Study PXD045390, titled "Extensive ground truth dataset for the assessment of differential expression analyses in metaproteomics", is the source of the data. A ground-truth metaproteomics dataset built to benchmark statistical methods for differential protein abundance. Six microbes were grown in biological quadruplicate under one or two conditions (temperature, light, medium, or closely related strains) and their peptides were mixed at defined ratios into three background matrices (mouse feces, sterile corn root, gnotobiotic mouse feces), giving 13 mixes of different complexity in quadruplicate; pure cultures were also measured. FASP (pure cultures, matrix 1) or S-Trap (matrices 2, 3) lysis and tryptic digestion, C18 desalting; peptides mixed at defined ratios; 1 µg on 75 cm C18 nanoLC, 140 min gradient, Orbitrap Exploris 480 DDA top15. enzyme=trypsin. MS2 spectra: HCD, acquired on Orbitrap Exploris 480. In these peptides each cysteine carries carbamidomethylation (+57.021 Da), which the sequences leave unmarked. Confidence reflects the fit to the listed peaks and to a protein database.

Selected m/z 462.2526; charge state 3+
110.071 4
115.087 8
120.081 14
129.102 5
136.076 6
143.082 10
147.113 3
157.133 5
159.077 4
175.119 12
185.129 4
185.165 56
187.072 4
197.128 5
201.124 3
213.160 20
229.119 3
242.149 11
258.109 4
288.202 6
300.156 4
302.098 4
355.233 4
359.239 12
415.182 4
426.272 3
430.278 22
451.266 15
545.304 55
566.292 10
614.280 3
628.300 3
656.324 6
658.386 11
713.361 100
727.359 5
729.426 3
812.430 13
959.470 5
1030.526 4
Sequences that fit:
- AAVLADDALDAAIR (prob. 99%)
Molecular formula: C59H101N17O21 | Monoisotopic mass: 1383.7358 Da | Error: +0.1 ppm | Explained intensity: 41% | Cleavages seen: 11 of 13 | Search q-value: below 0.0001 | Neutral mass: 1383.736 Da | Residues the ladder does not order: none
Annotated peaks:
| m/z | ion |
|---|---|
| 545.304 | y5 |
| 430.278 | y4 |
| 175.119 | y1 |
| 359.239 | y3 |
| 658.386 | y6 |
| 242.149 | b3 |
| 143.082 | b2 |
| 115.087 | a2 |
| 656.324 | b7 |
| 288.202 | y2 |
| 959.470 | y9 |
| 727.359 | b8 |
| 300.156 | int(LAD) |
| 1030.526 | y10 |
| 302.098 | int(ADD) |
| 355.233 | b4 |
| 415.182 | int(LADD) |
| 258.109 | int(DAA) |
| 729.426 | y7 |
| 426.272 | b5 |